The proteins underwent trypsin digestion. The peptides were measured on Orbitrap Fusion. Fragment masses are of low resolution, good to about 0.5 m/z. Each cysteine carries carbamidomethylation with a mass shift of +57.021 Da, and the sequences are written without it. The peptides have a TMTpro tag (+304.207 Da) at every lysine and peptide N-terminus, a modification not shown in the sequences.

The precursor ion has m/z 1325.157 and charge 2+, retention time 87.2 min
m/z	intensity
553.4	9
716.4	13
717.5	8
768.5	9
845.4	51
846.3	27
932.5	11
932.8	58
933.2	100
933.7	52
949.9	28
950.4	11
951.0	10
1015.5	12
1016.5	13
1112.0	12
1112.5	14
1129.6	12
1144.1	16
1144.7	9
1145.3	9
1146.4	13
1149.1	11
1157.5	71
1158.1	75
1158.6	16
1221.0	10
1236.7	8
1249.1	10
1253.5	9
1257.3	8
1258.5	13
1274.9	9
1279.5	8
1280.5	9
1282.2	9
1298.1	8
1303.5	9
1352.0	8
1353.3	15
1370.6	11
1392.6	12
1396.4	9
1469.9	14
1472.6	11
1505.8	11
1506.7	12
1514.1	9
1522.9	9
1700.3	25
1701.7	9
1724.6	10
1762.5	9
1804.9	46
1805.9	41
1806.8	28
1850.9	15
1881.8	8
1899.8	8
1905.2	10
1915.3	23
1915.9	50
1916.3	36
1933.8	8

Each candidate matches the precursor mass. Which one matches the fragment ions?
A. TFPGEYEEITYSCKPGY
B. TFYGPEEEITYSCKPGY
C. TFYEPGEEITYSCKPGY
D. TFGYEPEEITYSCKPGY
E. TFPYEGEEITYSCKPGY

Candidate C. How many b and y ions does each candidate match? 9 for A, 11 for B, 13 for C, 9 for D and 9 for E.

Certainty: 0.99
Identified fragments:
553.4  b2
716.4  b3
768.5  y4
845.4  b4
846.3  b4 isotope
1015.5  y6
1157.5  b14²⁺
1279.5  y8
1370.6  b9
1392.6  y9
1804.9  y13
1805.9  y13 isotope
1881.8  b13
1933.8  y14